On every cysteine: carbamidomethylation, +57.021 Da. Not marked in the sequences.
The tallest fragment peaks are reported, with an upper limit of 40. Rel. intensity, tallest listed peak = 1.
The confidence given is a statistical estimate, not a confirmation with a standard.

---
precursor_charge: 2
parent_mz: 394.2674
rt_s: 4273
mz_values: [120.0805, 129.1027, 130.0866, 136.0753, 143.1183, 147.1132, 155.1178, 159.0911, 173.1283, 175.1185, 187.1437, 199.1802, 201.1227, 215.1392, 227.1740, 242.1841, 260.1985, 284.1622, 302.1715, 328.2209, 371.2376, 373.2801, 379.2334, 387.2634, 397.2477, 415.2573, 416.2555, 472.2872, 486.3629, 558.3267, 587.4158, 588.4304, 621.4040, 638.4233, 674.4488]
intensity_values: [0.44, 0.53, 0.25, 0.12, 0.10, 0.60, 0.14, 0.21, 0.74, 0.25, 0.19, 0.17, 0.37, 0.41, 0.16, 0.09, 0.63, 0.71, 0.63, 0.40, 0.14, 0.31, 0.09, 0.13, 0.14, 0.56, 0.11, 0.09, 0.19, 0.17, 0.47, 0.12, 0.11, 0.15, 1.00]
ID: LSTLLIK, 0.99
Mods: none
Elemental formula: C37H70N8O10
Calculated monoisotopic mass: 786.5215 Da
Matched intensity: 75%
Cleavages seen: 6 of 6
Observed mass: 786.520 Da
Fragment assignments:
147.1132: y1 +K
260.1985: y2 +I
373.2801: y3 +L
486.3629: y4 +L
587.4158: y5 +T
674.4488: y6 +S
201.1227: b2 +LS
302.1715: b3 +T
415.2573: b4 +L
129.1027: y1-H2O
130.0866: y1-NH3
284.1622: b3-H2O
397.2477: b4-H2O
173.1283: a2
387.2634: a4
187.1437: internal TL-CO
199.1802: internal LL-CO
215.1392: internal TL
227.1740: internal LL

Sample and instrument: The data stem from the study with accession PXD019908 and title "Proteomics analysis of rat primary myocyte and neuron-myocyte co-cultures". The biological material was derived from Rattus norvegicus. Experimental condition: material: neonatal cardiomyocyte and sympathetic neuron co-culture cells; treatment: co-culture with sympathetic stellate neurons. Cleavage enzyme: trypsin. Data acquired on Q Exactive.